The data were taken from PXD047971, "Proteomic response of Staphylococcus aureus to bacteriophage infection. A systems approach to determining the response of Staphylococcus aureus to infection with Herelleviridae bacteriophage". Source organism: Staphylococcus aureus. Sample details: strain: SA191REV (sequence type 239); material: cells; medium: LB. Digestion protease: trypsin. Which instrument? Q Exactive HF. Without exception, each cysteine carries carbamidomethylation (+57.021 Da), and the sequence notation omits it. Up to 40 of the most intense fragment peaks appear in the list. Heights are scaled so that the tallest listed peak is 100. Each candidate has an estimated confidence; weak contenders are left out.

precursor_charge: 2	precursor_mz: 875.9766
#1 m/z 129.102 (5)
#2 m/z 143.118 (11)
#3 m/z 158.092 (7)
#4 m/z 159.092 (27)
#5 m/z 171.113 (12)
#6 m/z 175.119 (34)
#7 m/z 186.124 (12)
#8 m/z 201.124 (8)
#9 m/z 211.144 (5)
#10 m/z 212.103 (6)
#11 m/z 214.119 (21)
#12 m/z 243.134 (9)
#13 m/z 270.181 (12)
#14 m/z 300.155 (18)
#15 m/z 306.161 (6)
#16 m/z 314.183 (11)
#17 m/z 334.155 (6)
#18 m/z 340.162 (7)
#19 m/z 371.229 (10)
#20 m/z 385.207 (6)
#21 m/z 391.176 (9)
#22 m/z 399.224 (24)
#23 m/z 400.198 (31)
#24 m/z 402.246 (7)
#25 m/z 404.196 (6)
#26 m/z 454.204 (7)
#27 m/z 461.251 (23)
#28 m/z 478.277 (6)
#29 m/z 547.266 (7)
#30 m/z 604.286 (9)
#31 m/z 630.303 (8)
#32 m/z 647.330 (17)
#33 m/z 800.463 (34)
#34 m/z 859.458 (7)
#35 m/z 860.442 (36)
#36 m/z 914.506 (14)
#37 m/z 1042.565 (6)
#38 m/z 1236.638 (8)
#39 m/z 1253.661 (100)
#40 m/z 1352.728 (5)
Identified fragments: 175.119: y1; 402.246: y3; 800.463: y7; 914.506: y8; 1042.565: y9; 1253.661: y11; 1352.728: y12; 270.181: b3; 399.224: b4; 158.092: y1-NH3; 1236.638: y11-NH3; 129.102: a2; 371.229: a4; 143.118: internal GI-CO; 171.113: internal GI; 186.124: internal VN-CO; 201.124: internal TV; 212.103: internal PN; 214.119: internal VN; 243.134: internal IE; 300.155: internal GIE; 340.162: internal PNQ; 454.204: internal PNQN
Proposed peptide: VGIEVPNQNPTTVNLR (0.99)
Intensity explained: 63% | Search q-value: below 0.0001